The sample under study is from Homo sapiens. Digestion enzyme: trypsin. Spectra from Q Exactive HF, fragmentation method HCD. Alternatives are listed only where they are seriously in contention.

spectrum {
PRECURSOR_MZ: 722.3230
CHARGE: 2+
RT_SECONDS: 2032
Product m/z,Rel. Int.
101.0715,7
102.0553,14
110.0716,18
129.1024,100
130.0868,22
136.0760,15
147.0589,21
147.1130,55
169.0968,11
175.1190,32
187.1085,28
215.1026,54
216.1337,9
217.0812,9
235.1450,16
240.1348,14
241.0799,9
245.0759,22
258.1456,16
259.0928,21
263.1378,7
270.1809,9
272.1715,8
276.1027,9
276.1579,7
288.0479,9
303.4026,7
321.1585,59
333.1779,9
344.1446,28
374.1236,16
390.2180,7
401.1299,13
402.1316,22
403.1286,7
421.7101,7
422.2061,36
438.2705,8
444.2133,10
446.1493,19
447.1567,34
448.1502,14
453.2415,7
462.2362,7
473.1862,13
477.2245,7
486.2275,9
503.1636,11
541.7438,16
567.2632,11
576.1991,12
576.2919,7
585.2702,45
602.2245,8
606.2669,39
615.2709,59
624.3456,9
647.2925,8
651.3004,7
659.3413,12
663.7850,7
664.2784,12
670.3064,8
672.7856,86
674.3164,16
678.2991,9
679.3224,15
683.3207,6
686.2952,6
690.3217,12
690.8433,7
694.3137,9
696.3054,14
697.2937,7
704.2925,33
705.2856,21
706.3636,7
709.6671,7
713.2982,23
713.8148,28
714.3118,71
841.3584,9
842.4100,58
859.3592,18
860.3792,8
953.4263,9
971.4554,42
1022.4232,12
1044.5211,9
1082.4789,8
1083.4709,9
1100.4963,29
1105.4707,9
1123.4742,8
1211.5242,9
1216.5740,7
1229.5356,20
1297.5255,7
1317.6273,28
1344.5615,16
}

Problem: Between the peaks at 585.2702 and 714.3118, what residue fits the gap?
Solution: The gap amounts to 129.0416; the matching residue is glutamate (E) at residue mass 129.0426.

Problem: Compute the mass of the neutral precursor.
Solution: Using (m/z − 1.00728) × 2, the mass is 1442.631 Da.

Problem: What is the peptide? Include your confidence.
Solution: VDEEEKEYTC(+71.04)K, 90%

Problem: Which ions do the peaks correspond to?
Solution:
m/z 102.0553: imm E
m/z 129.1024: y1-H2O
m/z 130.0868: y1-NH3
m/z 136.0760: imm Y
m/z 147.1130: y1
m/z 187.1085: a2
m/z 215.1026: b2
m/z 217.0812: DE-CO internal
m/z 240.1348: EK-H2O internal
m/z 241.0799: EE-H2O internal
m/z 245.0759: DE internal
m/z 258.1456: EK internal
m/z 259.0928: EE internal
m/z 276.1027: TC(+71.04) internal
m/z 321.1585: y2
m/z 344.1446: b3
m/z 421.7101: y6++
m/z 422.2061: y3
m/z 473.1862: b4
m/z 477.2245: y7-H2O++
m/z 486.2275: y7++
m/z 503.1636: DEEE internal
m/z 541.7438: y8-H2O++
m/z 567.2632: y4-H2O
m/z 585.2702: y4
m/z 602.2245: b5
m/z 606.2669: y9-H2O++
m/z 615.2709: y9++
m/z 663.7850: y10-H2O++
m/z 664.2784: y10-NH3++
m/z 672.7856: y10++
m/z 696.3054: y5-H2O
m/z 697.2937: y5-NH3
m/z 713.2982: b6-NH3
m/z 714.3118: y5
m/z 841.3584: b7-H2O
m/z 842.4100: y6
m/z 859.3592: b7
m/z 971.4554: y7
m/z 1022.4232: b8
m/z 1082.4789: y8-H2O
m/z 1083.4709: y8-NH3
m/z 1100.4963: y8
m/z 1105.4707: b9-H2O
m/z 1123.4742: b9
m/z 1211.5242: y9-H2O
m/z 1229.5356: y9
m/z 1297.5255: b10
m/z 1344.5615: y10

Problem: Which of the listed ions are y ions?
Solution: y1, y2, y3, y4, y5, y6, y7, y8, y9 and y10.

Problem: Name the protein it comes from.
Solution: Small subunit processome component 20 homolog (UTP20, O75691), residues 1721 to 1731.

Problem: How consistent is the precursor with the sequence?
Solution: The error is +5.5 ppm, given a calculated m/z of 722.3190.

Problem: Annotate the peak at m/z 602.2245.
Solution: m/z 602.2245 is assigned as b5, that is, the first 5 residues (VDEEE), charge 1+.